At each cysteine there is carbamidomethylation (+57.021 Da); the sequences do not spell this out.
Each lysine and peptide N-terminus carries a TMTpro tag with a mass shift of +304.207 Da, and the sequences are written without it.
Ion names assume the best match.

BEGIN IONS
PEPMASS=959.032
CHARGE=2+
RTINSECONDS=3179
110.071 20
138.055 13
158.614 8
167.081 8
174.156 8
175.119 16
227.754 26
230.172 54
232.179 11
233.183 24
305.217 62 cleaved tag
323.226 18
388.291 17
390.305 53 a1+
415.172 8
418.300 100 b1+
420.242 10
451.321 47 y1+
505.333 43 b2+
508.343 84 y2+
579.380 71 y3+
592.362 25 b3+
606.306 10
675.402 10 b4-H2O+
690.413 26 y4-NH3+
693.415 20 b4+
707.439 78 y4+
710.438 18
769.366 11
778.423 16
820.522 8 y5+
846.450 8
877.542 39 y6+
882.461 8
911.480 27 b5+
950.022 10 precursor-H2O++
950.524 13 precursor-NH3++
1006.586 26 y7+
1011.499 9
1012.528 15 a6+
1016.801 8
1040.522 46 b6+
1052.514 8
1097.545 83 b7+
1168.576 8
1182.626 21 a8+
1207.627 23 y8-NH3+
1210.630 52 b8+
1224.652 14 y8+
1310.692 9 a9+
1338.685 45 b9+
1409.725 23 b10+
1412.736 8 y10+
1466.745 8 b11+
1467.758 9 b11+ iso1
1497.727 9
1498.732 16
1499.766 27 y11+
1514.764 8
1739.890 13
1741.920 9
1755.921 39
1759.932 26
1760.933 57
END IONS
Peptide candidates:
1) LSSTW[+31.9898]EGIQAGK - 90%
Backbone bonds with an ion: 11 of 11; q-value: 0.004; Source protein: Transaldolase (TALDO1, P37837); Residues: 143-154; Residues whose order the peaks leave open: none

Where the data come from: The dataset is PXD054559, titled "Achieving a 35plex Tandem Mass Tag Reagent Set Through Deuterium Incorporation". The biological source of the sample is Homo sapiens. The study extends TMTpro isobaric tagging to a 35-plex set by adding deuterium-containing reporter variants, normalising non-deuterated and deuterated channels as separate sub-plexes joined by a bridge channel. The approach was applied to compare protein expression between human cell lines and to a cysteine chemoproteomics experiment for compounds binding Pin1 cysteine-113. Experimental condition: material: cells. Digestion of the proteins employed trypsin. The spectra were recorded with HCD fragmentation.